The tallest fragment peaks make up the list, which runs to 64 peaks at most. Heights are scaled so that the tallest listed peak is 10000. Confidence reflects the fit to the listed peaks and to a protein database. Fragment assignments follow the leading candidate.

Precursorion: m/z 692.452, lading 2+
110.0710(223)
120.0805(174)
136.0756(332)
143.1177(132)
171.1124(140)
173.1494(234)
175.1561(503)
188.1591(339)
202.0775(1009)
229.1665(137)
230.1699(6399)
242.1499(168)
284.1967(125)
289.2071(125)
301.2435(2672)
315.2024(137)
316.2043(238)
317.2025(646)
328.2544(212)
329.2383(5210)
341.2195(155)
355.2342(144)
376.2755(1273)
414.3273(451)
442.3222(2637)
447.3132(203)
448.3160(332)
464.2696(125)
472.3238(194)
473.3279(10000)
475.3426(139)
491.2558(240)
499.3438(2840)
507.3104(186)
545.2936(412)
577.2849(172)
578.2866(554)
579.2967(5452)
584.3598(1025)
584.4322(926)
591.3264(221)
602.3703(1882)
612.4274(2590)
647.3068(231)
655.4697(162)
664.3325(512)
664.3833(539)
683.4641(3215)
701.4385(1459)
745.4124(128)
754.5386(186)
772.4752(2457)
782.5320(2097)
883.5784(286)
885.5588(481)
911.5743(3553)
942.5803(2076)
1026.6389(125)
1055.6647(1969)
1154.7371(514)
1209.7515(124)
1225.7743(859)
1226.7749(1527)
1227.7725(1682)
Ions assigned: 376.2755: y1 | 473.3279: y2 | 602.3703: y3 | 701.4385: y4 | 772.4752: y5 | 885.5588: y6 | 942.5803: y7 | 1055.6647: y8 | 329.2383: b1 | 442.3222: b2 | 499.3438: b3 | 612.4274: b4 | 683.4641: b5 | 782.5320: b6 | 911.5743: b7 | 584.3598: y3-H2O | 301.2435: a1 | 414.3273: a2 | 584.4322: a4 | 655.4697: a5 | 754.5386: a6 | 883.5784: a7 | 143.1177: int. IG-CO | 171.1124: int. IG | 242.1499: int. GIA | 284.1967: int. IGI | 341.2195: int. GIAV | 355.2342: int. IGIA | 230.1699: tag ion
Top candidate: [+229.1629]-VIGIAVEPK[+229.1629] (very high)
Mods: a TMT 6/10/11-plex tag on the N-terminus and a TMT 6/10/11-plex tag on K9
Calculated monoisotopic mass: 1382.8903 Da
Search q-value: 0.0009
Order not fixed by the main ion series: none

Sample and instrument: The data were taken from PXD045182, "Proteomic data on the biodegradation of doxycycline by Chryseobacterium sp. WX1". Sample from Chryseobacterium sp. P567. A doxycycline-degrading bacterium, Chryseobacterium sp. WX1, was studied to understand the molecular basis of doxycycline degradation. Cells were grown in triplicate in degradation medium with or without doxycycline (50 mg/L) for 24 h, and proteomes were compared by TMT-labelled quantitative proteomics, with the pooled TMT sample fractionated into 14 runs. The sample: strain: WX1; material: cells; time: 24 h; medium: doxycycline degradation medium. Proteins were proteolysed with trypsin. Instrument and fragmentation method: Orbitrap Exploris 480, HCD.